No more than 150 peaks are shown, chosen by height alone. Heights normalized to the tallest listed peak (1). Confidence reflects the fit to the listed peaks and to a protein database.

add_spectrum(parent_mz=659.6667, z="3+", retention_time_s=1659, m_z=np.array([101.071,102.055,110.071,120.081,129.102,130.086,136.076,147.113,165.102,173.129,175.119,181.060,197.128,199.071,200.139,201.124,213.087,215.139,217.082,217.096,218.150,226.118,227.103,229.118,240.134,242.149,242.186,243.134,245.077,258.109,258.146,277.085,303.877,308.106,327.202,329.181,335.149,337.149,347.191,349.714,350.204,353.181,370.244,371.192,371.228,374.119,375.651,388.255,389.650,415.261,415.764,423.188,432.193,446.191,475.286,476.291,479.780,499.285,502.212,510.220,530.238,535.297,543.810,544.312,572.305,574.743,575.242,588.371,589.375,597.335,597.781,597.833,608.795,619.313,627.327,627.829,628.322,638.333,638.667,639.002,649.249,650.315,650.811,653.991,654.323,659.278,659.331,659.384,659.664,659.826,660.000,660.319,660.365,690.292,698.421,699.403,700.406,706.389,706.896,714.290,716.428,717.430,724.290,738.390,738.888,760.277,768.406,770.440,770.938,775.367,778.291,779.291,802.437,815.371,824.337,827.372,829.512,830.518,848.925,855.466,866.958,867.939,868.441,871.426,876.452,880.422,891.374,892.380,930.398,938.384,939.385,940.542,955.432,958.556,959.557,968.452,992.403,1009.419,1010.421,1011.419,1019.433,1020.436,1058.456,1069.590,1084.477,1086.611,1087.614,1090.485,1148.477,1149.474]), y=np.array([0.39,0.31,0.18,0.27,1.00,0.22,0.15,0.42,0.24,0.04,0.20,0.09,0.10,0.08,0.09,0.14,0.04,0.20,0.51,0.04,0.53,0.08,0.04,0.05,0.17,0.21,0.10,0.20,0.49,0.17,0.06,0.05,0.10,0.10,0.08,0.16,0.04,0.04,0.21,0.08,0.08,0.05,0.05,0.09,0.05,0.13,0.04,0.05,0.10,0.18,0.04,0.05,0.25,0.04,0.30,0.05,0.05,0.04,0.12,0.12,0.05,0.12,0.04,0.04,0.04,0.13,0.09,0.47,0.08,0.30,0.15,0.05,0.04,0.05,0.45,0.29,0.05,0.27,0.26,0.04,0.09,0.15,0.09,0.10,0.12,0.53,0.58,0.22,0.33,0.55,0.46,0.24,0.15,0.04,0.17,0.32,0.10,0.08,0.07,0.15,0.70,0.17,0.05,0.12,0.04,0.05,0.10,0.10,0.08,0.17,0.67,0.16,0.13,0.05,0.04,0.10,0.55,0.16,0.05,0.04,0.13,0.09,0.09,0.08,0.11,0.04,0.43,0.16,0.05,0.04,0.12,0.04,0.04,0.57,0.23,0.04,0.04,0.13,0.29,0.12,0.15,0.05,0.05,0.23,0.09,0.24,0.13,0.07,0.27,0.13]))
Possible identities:
  DEEKM[+15.9949]ELQEIQLKEAK (50%)
  DEEKM[+15.9949]EIQEIQLKEAK (50%)
The I/L forms fit the peaks equally well.
Ions assigned, taking the likeliest candidate: 129.10 is y1-H2O; 716.43 is y6; 778.29 is b6; 958.56 is y8; 829.51 is y7; 218.15 is y2; 217.08 is a2; 245.08 is b2; 588.37 is y5; 660.00 is precursor^3+ M+1; 891.37 is b7; 147.11 is y1; 101.07 is Q immonium; 659.66 is precursor^3+; 699.40 is y6-NH3; 102.06 is E immonium; 475.29 is y4; 1148.48 is b9; 638.33 is precursor-CH4SO^3+; 638.67 is precursor-CH4SO^3+ M+1; 1086.61 is y9; 1069.59 is y9-NH3; 959.56 is y8 M+1; 130.09 is y1-NH3; 347.19 is y3; 242.15 is internal LQ; 243.13 is internal EL; 215.14 is internal EL-CO; 415.26 is y7^2+; 240.13 is internal EK-H2O; 717.43 is y6 M+1; 258.11 is internal QE; 698.42 is y6-H2O; 830.52 is y7 M+1; 892.38 is b7 M+1; 779.29 is b6 M+1; 329.18 is y3-H2O; 1019.43 is b8; 714.29 is b6-CH4SO; 201.12 is y2-NH3; 802.44 is y13^2+; 374.12 is b3; 1087.61 is y9 M+1; 1149.47 is b9 M+1; 866.96 is y14^2+; 574.74 is b9^2+; 510.22 is b8^2+; 535.30 is y9-NH3^2+; 654.32 is precursor-NH3^3+ M+1; 738.39 is y12^2+; 502.21 is b4; 653.99 is precursor-NH3^3+; 242.19 is internal LK; 389.65 is b6^2+; 770.44 is y13-CH4SO^2+; 700.41 is y6-NH3 M+1; 827.37 is b7-CH4SO; 1084.48 is b9-CH4SO; 200.14 is y2-H2O; 371.19 is internal ELQ; 649.25 is b5; 575.24 is b9^2+ M+1; 770.94 is y13-CH4SO^2+ M+1; 706.39 is y12-CH4SO^2+; 349.71 is y6-H2O^2+; 350.20 is y6-NH3^2+; 589.38 is y5 M+1; 706.90 is y12-CH4SO^2+ M+1; 258.15 is internal EK; 476.29 is y4 M+1; 370.24 is internal QLK; 760.28 is b6-H2O; 371.23 is internal LKE; 353.18 is internal ELQ-H2O; 1020.44 is b8 M+1; 479.78 is y8^2+; 277.09 is internal M[+15.9949]E; 415.76 is y7^2+ M+1; 880.42 is b14^2+; 940.54 is y8-H2O; 639.00 is precursor-CH4SO^3+ M+2; 738.89 is y12^2+ M+1; 446.19 is b7^2+; 544.31 is y9^2+ M+1; 499.29 is internal QLKE; 543.81 is y9^2+; 955.43 is b8-CH4SO

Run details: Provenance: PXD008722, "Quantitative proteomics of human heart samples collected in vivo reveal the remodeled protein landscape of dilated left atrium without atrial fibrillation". The biological source of the sample is Homo sapiens. Sample conditions: material: right atrium biopsy; clinical group: mitral valve regurgitation; fraction: 10. Protein cleavage by trypsin. MS instrument: Q Exactive | fragmentation: HCD.